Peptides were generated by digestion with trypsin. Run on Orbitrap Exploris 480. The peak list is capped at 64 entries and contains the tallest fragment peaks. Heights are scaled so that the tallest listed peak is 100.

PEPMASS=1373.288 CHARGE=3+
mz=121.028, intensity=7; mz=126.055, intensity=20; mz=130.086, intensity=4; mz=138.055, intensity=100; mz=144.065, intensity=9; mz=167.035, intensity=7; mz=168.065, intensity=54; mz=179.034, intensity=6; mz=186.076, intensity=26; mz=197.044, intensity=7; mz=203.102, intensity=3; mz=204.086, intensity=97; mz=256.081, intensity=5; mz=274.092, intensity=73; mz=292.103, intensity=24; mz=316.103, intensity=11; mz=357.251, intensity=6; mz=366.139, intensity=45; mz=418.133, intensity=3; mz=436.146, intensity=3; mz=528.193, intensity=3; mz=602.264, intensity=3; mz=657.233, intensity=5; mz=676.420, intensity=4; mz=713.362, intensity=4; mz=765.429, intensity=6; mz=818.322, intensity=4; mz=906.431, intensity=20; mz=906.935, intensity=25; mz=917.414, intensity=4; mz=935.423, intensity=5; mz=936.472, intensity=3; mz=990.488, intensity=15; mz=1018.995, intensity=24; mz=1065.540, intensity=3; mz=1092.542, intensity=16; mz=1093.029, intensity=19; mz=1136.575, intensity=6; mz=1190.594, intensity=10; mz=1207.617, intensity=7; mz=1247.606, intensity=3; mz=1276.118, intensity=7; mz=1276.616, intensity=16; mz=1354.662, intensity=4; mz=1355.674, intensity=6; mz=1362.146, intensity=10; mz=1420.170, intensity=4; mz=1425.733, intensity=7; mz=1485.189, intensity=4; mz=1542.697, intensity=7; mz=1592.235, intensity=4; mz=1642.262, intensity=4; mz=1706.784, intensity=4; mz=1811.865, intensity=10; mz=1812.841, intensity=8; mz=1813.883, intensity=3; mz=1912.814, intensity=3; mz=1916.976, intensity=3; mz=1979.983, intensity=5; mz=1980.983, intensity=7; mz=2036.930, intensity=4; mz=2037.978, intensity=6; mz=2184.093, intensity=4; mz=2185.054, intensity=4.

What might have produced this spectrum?
TTGC(cam)SLSEVVDMDGDGNPVFGPAPSSDAFAAEMERYPLK [0.99]

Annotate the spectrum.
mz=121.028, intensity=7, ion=none; mz=126.055, intensity=20, ion=none; mz=130.086, intensity=4, ion=y1-NH3; mz=138.055, intensity=100, ion=none; mz=144.065, intensity=9, ion=none; mz=167.035, intensity=7, ion=none; mz=168.065, intensity=54, ion=none; mz=179.034, intensity=6, ion=none; mz=186.076, intensity=26, ion=none; mz=197.044, intensity=7, ion=none; mz=203.102, intensity=3, ion=b2; mz=204.086, intensity=97, ion=none; mz=256.081, intensity=5, ion=none; mz=274.092, intensity=73, ion=none; mz=292.103, intensity=24, ion=none; mz=316.103, intensity=11, ion=none; mz=357.251, intensity=6, ion=y3; mz=366.139, intensity=45, ion=none; mz=418.133, intensity=3, ion=none; mz=436.146, intensity=3, ion=none; mz=528.193, intensity=3, ion=none; mz=602.264, intensity=3, ion=b6-H2O; mz=657.233, intensity=5, ion=none; mz=676.420, intensity=4, ion=y5; mz=713.362, intensity=4, ion=y12^2; mz=765.429, intensity=6, ion=none; mz=818.322, intensity=4, ion=b8-H2O; mz=906.431, intensity=20, ion=y16^2; mz=906.935, intensity=25, ion=y16^2 isotope; mz=917.414, intensity=4, ion=b9-H2O; mz=935.423, intensity=5, ion=b9; mz=936.472, intensity=3, ion=none; mz=990.488, intensity=15, ion=y18^2; mz=1018.995, intensity=24, ion=y19^2; mz=1065.540, intensity=3, ion=y8; mz=1092.542, intensity=16, ion=y20^2; mz=1093.029, intensity=19, ion=none; mz=1136.575, intensity=6, ion=y9; mz=1190.594, intensity=10, ion=y22^2; mz=1207.617, intensity=7, ion=y10; mz=1247.606, intensity=3, ion=y23^2; mz=1276.118, intensity=7, ion=y24^2; mz=1276.616, intensity=16, ion=y24^2 isotope; mz=1354.662, intensity=4, ion=y11; mz=1355.674, intensity=6, ion=y11 isotope; mz=1362.146, intensity=10, ion=y26^2; mz=1420.170, intensity=4, ion=none; mz=1425.733, intensity=7, ion=y12; mz=1485.189, intensity=4, ion=y28^2; mz=1542.697, intensity=7, ion=y29^2; mz=1592.235, intensity=4, ion=y30^2; mz=1642.262, intensity=4, ion=none; mz=1706.784, intensity=4, ion=none; mz=1811.865, intensity=10, ion=y16; mz=1812.841, intensity=8, ion=none; mz=1813.883, intensity=3, ion=none; mz=1912.814, intensity=3, ion=none; mz=1916.976, intensity=3, ion=none; mz=1979.983, intensity=5, ion=y18; mz=1980.983, intensity=7, ion=y18 isotope; mz=2036.930, intensity=4, ion=none; mz=2037.978, intensity=6, ion=none; mz=2184.093, intensity=4, ion=none; mz=2185.054, intensity=4, ion=none.

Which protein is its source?
Vitellogenin domain-containing protein (apobb.1, A0A8C4GX89), residues 82 to 120.

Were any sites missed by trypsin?
1, namely after R35.

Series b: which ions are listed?
b2 and b9.

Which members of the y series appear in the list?
y3, y5, y8, y9, y10, y11, y12, y16, y18, y19, y20, y22, y23, y24, y26, y28, y29 and y30.